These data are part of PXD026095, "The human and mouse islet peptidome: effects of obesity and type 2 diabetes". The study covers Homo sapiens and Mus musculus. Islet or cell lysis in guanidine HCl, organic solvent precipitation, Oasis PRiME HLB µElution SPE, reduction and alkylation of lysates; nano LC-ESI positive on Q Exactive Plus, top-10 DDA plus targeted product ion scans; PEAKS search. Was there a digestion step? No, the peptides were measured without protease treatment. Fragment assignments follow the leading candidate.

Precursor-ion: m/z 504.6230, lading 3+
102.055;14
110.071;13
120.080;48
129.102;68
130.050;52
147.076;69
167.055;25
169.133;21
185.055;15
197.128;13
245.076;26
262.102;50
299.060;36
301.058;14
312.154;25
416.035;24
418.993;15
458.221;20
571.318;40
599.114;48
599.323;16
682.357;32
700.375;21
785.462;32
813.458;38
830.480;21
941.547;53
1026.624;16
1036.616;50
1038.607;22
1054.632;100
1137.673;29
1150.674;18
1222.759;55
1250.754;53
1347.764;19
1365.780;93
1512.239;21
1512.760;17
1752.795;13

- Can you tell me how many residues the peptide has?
  Residue count: 14.

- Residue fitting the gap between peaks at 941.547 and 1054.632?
  The gap amounts to 113.085; the matching residue is leucine or isoleucine (L/I) at residue mass 113.084.

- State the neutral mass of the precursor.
  1510.847 Da [(m/z − 1.00728) × 3].

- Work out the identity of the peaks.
  y1 +Q	147.076
y2 +D	262.102
y4 +PV	458.221
b6	599.323
b7 +T	700.375
b8 +I	813.458
b9 +K	941.547
b10 +L	1054.632
b12 +PV	1250.754
b13 +D	1365.780
y1-NH3	130.050
y2-NH3	245.076
b7-H2O	682.357
b10-H2O	1036.616
b13-H2O	1347.764
a8	785.462
a12	1222.759
internal PV-CO	169.133
internal PV	197.128
internal PVD	312.154

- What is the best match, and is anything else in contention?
  GRKDAATIKLPVDQ
Confidence in the match: 0.99
Competing matches: -

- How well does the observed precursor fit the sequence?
  Referenced to the computed m/z of 504.6229, the error is +0.3 ppm.

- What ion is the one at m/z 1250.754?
  At m/z 1250.754: b12, corresponding to the first 12 residues (GRKDAATIKLPV), charge 1+.